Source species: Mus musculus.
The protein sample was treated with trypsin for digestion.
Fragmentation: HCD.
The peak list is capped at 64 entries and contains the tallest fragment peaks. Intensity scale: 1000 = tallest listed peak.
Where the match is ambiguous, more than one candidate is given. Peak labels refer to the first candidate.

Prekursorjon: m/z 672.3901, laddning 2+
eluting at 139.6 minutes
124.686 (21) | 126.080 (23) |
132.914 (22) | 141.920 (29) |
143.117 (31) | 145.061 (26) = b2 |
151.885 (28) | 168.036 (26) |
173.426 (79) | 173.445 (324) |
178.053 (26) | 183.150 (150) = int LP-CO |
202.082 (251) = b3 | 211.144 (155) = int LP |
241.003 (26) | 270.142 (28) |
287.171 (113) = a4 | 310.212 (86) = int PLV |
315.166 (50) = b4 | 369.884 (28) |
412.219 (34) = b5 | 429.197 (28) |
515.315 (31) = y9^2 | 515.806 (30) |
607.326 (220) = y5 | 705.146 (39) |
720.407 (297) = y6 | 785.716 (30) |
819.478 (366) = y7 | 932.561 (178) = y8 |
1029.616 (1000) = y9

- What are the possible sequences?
  SGGLPLVLSMLTR (almost certain, 99%)

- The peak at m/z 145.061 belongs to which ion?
  That's b2 at m/z 145.061, in other words the first 2 residues (SG), charge 1+.

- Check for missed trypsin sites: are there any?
  Missed sites: 0.

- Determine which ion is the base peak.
  For m/z 1029.616, the assignment is y9: the last 9 residues (PLVLSMLTR), charge 1+.